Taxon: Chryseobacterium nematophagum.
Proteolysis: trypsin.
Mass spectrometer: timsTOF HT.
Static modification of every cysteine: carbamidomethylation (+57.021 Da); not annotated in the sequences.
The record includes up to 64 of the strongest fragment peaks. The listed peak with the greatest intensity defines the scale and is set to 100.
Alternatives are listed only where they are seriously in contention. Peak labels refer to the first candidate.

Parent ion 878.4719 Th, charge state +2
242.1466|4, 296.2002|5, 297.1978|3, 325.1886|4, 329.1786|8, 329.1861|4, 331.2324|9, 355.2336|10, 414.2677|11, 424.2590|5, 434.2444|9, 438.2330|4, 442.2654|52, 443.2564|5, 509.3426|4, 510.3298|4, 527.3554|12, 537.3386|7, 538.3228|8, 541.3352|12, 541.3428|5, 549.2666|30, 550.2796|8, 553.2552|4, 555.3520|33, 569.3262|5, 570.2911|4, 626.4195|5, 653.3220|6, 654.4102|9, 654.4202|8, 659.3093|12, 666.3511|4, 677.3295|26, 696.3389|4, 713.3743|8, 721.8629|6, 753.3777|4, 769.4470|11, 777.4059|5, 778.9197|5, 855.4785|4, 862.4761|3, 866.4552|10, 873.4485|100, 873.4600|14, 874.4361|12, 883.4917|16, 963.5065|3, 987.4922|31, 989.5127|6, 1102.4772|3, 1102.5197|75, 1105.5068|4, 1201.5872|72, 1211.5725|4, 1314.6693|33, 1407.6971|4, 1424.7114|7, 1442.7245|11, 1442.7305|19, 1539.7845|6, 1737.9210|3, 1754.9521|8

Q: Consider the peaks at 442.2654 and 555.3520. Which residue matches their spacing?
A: Measured gap 113.0866 versus residue mass 113.0841: a match to leucine or isoleucine (L/I).

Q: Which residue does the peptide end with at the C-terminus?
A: That is lysine (K).

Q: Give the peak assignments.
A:
b3-H2O 296.20
int PVQ 325.19
int LQI 355.23
a4 414.27
b4-H2O 424.26
y4 434.24
b4 442.27
a5 527.36
b5-H2O 537.34
b5-NH3 538.32
y5 549.27
b5 555.35
a6 626.42
b6 654.42
y6 677.33
y13++ 721.86
b7 769.45
b8-NH3 866.46
y8 873.45
b8 883.49
b9-NH3 963.51
y9 987.49
y10 1102.52
y11 1201.59
y12 1314.67
y13-H2O 1424.71
y13 1442.73

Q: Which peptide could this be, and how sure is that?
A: LSLQIVDNPVQN(+0.98)GMVK
Chance of being right: 98%

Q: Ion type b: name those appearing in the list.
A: b4, b5, b6, b7 and b8.

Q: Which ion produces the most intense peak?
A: Ion y8 is the peak at m/z 873.4485: the last 8 residues (PVQNGMVK), charge 1+.

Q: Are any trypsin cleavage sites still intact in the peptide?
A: None were missed.